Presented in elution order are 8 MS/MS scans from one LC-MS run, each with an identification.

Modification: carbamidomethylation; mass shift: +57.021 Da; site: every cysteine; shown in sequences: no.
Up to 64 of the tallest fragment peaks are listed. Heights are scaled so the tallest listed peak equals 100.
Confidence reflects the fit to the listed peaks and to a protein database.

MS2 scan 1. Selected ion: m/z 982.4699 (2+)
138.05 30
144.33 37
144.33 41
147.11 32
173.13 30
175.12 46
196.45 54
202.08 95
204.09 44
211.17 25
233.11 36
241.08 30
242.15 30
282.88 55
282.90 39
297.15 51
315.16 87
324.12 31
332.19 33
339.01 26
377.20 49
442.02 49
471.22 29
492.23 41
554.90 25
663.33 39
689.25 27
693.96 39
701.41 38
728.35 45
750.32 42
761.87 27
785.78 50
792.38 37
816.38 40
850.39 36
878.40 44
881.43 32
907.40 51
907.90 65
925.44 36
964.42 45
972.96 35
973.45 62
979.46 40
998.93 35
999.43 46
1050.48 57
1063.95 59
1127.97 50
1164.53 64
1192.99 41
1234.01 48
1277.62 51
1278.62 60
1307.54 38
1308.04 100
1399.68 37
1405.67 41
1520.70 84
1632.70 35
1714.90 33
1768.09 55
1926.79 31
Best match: NSLQDQLNATKEEDTEK isolated at M+1
Reliability: 0.99
Modified residues: none | Explained intensity: 38% | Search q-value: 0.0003 | From protein: Golgin A4 (GOLGA4, A0A671YR02) | Residues the ladder does not order: N1-S2, T15-E16
Fragment assignments: 147.11 [y1], 202.08 [b2], 297.15 [b3-18], 315.16 [b3], 377.20 [y3], 471.22 [internal DQLN], 492.23 [y4], 663.33 [b12-17^2], 750.32 [y6], 816.38 [y14-17^2], 878.40 [y7], 881.43 [y15^2], 972.96 [p-18^2], 973.45 [p-17^2], 979.46 [y8], 1050.48 [y9], 1164.53 [y10], 1277.62 [y11], 1278.62 [y11+i], 1405.67 [y12], 1520.70 [y13]

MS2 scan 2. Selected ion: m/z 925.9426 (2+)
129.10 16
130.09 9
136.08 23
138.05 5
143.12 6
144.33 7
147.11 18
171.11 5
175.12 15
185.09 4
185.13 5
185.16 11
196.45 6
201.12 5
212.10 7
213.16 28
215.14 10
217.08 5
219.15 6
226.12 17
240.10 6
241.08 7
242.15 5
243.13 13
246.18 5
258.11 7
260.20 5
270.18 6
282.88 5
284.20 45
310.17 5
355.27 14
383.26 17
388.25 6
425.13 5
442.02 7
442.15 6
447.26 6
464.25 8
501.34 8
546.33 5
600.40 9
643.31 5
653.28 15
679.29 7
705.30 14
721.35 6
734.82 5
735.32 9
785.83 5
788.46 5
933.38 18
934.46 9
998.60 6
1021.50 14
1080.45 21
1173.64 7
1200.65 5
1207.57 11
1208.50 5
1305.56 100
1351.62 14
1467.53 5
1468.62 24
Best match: VIAVYPQFGGNPCSGER
Reliability: 0.99
Modified residues: only the fixed ones | Explained intensity: 58% | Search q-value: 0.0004 | Residues the ladder does not order: V1-I2, G9-N11, P12-E16
Fragment assignments: 136.08 [immonium Y], 143.12 [internal AV-28], 171.11 [internal AV], 175.12 [y1], 185.13 [internal IA], 185.16 [a2], 212.10 [internal NP], 213.16 [b2], 226.12 [internal PQ], 284.20 [b3], 355.27 [a4], 383.26 [b4], 447.26 [internal IAVY], 546.33 [b5], 653.28 [y12^2], 705.30 [y6], 734.82 [y13^2], 735.32 [y13^2+i], 933.38 [y9], 1080.45 [y10], 1208.50 [y11], 1305.56 [y12], 1468.62 [y13]

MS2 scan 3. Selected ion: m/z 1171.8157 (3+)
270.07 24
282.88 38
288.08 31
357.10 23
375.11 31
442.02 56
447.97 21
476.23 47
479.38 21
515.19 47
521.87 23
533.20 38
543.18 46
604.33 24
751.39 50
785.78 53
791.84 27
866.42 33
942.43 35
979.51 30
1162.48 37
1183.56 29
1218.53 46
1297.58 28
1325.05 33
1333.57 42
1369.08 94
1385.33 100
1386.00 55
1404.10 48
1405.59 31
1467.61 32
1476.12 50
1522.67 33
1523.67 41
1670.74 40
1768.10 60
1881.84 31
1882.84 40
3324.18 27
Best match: DGDSWGSAANDGSGDTHPDFPEDSDIDFKDVDK isolated at M+2
Reliability: 0.85
Modified residues: none | Explained intensity: 41% | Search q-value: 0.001 | From protein: Peptidyl-prolyl cis-trans isomerase D (PPID, A0A671VPQ7) | Residues the ladder does not order: D1-D3, G6-S7, A8-D11, G12-H17, P18-F20, P21-D25, D30-K33
Fragment assignments: 270.07 [b3-18], 288.08 [b3], 357.10 [b4-18], 375.11 [b4], 476.23 [y4], 543.18 [b5-18], 604.33 [y5], 751.39 [y6], 866.42 [y7], 979.51 [y8], 1218.53 [y22^2], 1404.10 [y26^2], 1467.61 [y28-17^2], 1476.12 [y28^2], 1522.67 [y13], 1523.67 [y13+i], 1881.84 [y16], 1882.84 [y16+i]

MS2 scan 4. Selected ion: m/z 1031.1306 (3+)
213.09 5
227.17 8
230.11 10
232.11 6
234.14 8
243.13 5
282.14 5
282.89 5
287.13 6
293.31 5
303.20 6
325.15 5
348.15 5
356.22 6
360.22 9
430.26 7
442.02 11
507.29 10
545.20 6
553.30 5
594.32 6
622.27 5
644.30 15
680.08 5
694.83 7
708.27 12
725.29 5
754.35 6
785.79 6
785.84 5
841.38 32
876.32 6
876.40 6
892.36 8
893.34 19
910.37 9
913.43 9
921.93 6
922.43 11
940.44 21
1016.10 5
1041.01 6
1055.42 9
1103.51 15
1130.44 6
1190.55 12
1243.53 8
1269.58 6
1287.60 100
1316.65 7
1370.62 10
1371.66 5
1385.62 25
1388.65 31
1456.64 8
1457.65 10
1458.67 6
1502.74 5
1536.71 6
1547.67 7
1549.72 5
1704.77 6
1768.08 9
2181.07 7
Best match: QTSMNYNAYGLESSRTPSYVSCSFGGVK isolated at M+1
Reliability: 0.98
Modified residues: only the fixed ones | Explained intensity: 63% | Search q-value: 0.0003 | From protein: Keratin, type II cytoskeletal 8-like (LOC115583920, A0A671XHD7) | Residues the ladder does not order: Q1-T2, S3-Y6, N7-A8, Y9-G10, E12-R15, G26-K28
Fragment assignments: 213.09 [b2-17], 230.11 [b2], 243.13 [internal LE], 303.20 [y3], 348.15 [internal PSY], 360.22 [y4], 507.29 [y5], 545.20 [b5-17], 594.32 [y6], 644.30 [y12^2], 694.83 [y13^2], 708.27 [b6-17], 725.29 [b6], 754.35 [y7], 841.38 [y8], 892.36 [b8-18], 893.34 [b8-17], 910.37 [b8], 922.43 [y9-18], 940.44 [y9], 1055.42 [b9-18], 1103.51 [y10], 1130.44 [b10], 1190.55 [y11], 1243.53 [b11], 1269.58 [y12-18], 1287.60 [y12], 1370.62 [y13-18], 1388.65 [y13]

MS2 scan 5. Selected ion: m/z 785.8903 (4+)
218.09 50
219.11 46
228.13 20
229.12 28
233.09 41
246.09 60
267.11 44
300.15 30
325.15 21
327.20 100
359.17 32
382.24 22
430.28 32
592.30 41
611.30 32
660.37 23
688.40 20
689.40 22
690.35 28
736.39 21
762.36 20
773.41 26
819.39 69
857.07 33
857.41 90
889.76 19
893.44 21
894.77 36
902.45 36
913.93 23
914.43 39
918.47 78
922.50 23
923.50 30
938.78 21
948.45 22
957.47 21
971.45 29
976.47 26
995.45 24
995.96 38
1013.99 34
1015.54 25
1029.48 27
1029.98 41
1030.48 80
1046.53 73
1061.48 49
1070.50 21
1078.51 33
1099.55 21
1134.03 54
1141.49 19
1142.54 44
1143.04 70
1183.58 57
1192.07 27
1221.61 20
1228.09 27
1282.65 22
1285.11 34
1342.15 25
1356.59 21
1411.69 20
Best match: LVNMLDAVQENQNKMEVHQVEMEGVVR isolated at M+1
Reliability: 0.98
Modified residues: none | Explained intensity: 45% | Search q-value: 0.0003 | From protein: Caveolae associated protein 2b (A0A671YW72) | Residues the ladder does not order: L1-V2, D6-A7, N11-M15, V20-E21, M22-E23, G24-R27
Fragment assignments: 300.15 [internal LDA], 327.20 [b3], 359.17 [internal NML], 430.28 [y4], 592.30 [y10^2], 690.35 [y6], 857.07 [y22^3], 857.41 [y22^3+i], 894.77 [y23^3], 918.47 [y8], 948.45 [y16-17^2], 976.47 [y25^3], 1013.99 [y17^2], 1046.53 [y9], 1078.51 [y18^2], 1134.03 [y19-17^2], 1142.54 [y19^2], 1143.04 [y19^2+i], 1183.58 [y10], 1192.07 [y20^2], 1282.65 [y11], 1285.11 [y22^2], 1411.69 [y12]

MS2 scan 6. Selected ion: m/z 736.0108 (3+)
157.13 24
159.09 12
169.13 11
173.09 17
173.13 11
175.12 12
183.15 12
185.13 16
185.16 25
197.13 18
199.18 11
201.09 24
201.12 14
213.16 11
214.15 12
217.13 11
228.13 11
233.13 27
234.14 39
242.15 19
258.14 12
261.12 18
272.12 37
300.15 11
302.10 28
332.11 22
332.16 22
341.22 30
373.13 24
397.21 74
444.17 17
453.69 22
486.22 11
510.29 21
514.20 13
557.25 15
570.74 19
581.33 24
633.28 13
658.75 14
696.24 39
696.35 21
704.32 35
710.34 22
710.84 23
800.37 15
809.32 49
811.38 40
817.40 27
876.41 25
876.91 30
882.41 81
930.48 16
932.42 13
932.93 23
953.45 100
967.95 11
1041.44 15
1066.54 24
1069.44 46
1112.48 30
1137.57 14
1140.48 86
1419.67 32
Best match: AAEATDDIPYAIAADDAIYSK and a sodium ion in place of a proton (+21.982 Da), position not fixed by the fragments
Reliability: 0.90
From protein: Protein disulfide-isomerase (P4HB, A0A671TNP4)
Fragment assignments: 157.13 [internal AI-28], 173.09 [internal AT], 185.13 [internal AI], 201.09 [internal AE], 233.13 [internal PY-28], 234.14 [y2], 261.12 [internal PY], 272.12 [b3], 300.15 [internal DAI], 302.10 [internal ADD], 332.16 [internal PYA], 373.13 [internal AADD], 397.21 [y3], 510.29 [y4], 581.33 [y5], 696.24 [b7], 696.35 [y6], 809.32 [b8], 811.38 [y7], 882.41 [y8], 932.42 [y17^2], 932.93 [y17^2+i], 953.45 [y9], 967.95 [y18^2], 1041.44 [a10], 1066.54 [y10], 1069.44 [b10], 1112.48 [a11], 1137.57 [y11], 1140.48 [b11]

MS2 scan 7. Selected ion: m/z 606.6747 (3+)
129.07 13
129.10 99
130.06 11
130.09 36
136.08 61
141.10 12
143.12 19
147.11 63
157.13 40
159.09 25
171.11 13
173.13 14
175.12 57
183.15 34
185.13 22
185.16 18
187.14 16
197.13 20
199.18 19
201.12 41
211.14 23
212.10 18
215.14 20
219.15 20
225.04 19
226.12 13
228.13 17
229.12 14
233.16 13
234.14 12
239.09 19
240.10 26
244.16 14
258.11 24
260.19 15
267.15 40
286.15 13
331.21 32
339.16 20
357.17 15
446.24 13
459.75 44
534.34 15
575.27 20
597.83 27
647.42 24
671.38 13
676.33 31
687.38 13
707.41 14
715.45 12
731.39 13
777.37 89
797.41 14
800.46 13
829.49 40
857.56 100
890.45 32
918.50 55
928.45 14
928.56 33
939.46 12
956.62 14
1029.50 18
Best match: KLFVGGLNVLTTEDGVR
Reliability: 0.99
Modified residues: none | Explained intensity: 22% | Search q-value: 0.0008 | From protein: RRM domain-containing protein (A0A671Y6Y4) | Residues the ladder does not order: K1-L7, G15-V16
Fragment assignments: 175.12 [y1], 228.13 [internal GGL], 331.21 [y3], 446.24 [y4], 575.27 [y5], 676.33 [y6], 715.45 [b7], 777.37 [y7], 829.49 [b8], 890.45 [y8], 928.56 [b9]

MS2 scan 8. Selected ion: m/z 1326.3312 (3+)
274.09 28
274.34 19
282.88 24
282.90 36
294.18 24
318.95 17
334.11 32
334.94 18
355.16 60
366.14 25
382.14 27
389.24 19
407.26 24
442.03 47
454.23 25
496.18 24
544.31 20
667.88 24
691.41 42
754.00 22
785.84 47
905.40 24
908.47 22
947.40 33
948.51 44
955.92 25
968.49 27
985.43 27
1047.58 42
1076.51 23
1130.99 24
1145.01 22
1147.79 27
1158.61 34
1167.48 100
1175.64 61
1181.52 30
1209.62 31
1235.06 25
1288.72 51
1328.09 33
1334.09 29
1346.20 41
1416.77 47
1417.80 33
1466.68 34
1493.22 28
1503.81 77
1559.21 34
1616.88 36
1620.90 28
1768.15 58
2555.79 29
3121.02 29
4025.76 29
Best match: SSSYGDDFNSLNERLNDAFQVLSGALQVEQGNLLFK isolated at M+1
Reliability: 0.85
Modified residues: none | Explained intensity: 27% | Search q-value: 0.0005 | From protein: Mixed lineage kinase domain like pseudokinase (MLKL, A0A671U353) | Residues the ladder does not order: S1-Q20, G24-A25, E29-Q30, G31-L33, F35-K36
Fragment assignments: 294.18 [y2], 407.26 [y3], 691.41 [y6], 948.51 [y8], 1047.58 [y9], 1130.99 [b20^2], 1158.61 [y10-17], 1175.64 [y10], 1288.72 [y11], 1416.77 [y13], 1503.81 [y14], 1616.88 [y15]

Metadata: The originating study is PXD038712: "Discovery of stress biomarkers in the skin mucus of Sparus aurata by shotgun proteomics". Origin (species): Sparus aurata. Recorded for this sample: material: skin mucus; treatment: hypoxia. Digestion enzyme: trypsin. Run on Q Exactive.